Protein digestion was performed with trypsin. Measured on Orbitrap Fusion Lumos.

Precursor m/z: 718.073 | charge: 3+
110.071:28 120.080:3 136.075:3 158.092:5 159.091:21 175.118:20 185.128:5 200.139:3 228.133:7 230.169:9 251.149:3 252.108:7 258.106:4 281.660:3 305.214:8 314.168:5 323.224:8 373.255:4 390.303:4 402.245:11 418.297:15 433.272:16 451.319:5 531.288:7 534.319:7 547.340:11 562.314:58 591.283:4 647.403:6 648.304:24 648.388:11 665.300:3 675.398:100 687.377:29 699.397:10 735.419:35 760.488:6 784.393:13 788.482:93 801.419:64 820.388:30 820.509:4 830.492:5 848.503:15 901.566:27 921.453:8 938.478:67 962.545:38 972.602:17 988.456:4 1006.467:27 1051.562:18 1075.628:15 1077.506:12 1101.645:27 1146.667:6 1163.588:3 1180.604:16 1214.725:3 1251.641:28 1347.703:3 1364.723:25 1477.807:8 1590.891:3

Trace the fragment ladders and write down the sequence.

The precursor's neutral mass is 2151.197 Da, given m/z 718.073 and charge 3+.

Reading the y ions from the C-terminus, with water plus a proton (19.018) as the start:
y1 175.118: +156.100 = R
y3 402.245: +227.127 = a gap, perhaps A + R, or L/I + N, or Q + V
y4 531.288: +129.043 = E
y 687.377: +156.089 = a gap, perhaps R, or G + V
y 801.419: +114.042 = N
y 938.478: +137.059 = H
y 1051.562: +113.084 = L/I
y 1180.604: +129.042 = E
y 1251.641: +71.037 = A
y 1364.723: +113.082 = L/I
y 1477.807: +113.084 = L/I
y 1590.891: +113.084 = L/I
What remains between the final y ion and the whole peptide (MH+)? 561.31 = a gap, perhaps A + W, or E + Q, after taking off the terminal +304.21

b ladder, starting at 1.007 for a proton, read from the N-terminus:
b1 433.272: +432.265 = Q with the terminal +304.21
b2 562.314: +129.042 = E
b3 675.398: +113.084 = L/I
b4 788.482: +113.084 = L/I
b5 901.566: +113.084 = L/I
b6 972.602: +71.036 = A
b7 1101.645: +129.043 = E
b8 1214.725: +113.080 = L/I

Putting the steps together: [TMTpro]-QELLLAELHN<156.089>E<227.127>R. This is not a full sequence. L = Leu or Ile.

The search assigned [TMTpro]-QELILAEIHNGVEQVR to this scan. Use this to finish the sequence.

156.089 Da is GV, whose residues add up to 156.090.
227.127 Da is QV, whose residues add up to 227.127.
Calculated mass 2151.197 Da; observed 2151.197 Da.

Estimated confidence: firm
Assigned peaks: 675.398 [b3], 788.482 [b4], 938.478 [y8], 801.419 [y7], 562.314 [b2], 687.377 [y6], 110.071 [imm. H], 1251.641 [y11], 901.566 [b5], 1101.645 [b7], 1364.723 [y12], 175.118 [y1], 1051.562 [y9], 972.602 [b6], 1180.604 [y10], 433.272 [b1], 784.393 [y7-NH3], 402.245 [y3], 921.453 [y8-NH3], 1477.807 [y13], 305.214 [tag ion], 531.288 [y4], 252.108 [internal-HN], 228.133 [internal-QV], 534.319 [a2], 647.403 [a3], 760.488 [a4], 158.092 [y1-NH3], 185.128 [internal-LA], 314.168 [internal-LAE], 258.106 [internal-EQ], 1590.891 [y14], 251.149 [internal-IH], 1214.725 [b8], 1163.588 [y10-NH3], 1347.703 [y12-NH3], 200.139 [internal-QV-CO]